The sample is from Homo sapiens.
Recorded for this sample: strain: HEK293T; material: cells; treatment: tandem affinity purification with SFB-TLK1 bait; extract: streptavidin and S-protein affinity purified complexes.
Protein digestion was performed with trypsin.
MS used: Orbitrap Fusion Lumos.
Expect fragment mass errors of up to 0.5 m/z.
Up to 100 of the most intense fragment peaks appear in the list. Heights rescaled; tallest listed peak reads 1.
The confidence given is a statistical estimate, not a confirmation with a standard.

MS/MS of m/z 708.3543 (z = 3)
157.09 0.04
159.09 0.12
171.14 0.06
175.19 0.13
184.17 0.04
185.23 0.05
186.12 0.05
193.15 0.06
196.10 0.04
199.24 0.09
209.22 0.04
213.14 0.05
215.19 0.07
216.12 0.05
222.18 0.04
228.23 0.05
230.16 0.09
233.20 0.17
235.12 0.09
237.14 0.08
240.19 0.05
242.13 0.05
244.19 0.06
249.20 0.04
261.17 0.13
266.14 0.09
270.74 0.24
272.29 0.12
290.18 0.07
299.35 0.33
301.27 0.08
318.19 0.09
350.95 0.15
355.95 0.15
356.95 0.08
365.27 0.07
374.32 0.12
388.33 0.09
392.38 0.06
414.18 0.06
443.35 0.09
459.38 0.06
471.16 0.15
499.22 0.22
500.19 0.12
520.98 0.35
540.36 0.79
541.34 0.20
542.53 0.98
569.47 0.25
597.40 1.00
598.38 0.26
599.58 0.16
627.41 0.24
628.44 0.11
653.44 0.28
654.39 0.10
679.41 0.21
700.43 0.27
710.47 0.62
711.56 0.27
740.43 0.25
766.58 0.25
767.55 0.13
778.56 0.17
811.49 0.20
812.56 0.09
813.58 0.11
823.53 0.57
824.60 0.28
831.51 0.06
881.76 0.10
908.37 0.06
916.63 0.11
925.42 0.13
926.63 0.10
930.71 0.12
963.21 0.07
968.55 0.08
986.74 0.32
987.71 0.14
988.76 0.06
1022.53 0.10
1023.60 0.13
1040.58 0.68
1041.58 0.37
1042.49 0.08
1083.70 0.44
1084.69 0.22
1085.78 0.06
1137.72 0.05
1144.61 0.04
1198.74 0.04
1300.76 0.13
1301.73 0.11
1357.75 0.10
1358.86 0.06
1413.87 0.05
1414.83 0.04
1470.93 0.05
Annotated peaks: 175.19 [y1 +R], 597.40 [y4 +PH(+57.02)M], 299.35 [y4++], 710.47 [y5 +L], 355.95 [y5++], 823.53 [y6 +L], 986.74 [y7 +Y], 1083.70 [y8 +P], 542.53 [y8++], 1198.74 [y9 +D], 881.76 [y14++], 499.22 [b4], 627.41 [b5 +Q], 740.43 [b6 +L], 811.49 [b7 +A], 925.42 [b8 +N], 1040.58 [b9 +D], 520.98 [b9++], 1137.72 [b10 +P], 569.47 [b10++], 1300.76 [b11 +Y], 1413.87 [b12 +L], 968.55 [y7-H2O], 1022.53 [b9-H2O], 235.12 [a2], 598.38 [y4 isotope], 628.44 [b5 isotope], 711.56 [y5 isotope], 824.60 [y6 isotope], 987.71 [y7 isotope], 1041.58 [b9 isotope], 1084.69 [y8 isotope], 1301.73 [b11 isotope], 1414.83 [b12 isotope]
Candidate peptides:
* FDVHQLANDPYLLPH(+57.02)MR: weak
* FDVHQLANDPYLLPHM(+57.02)R: very weak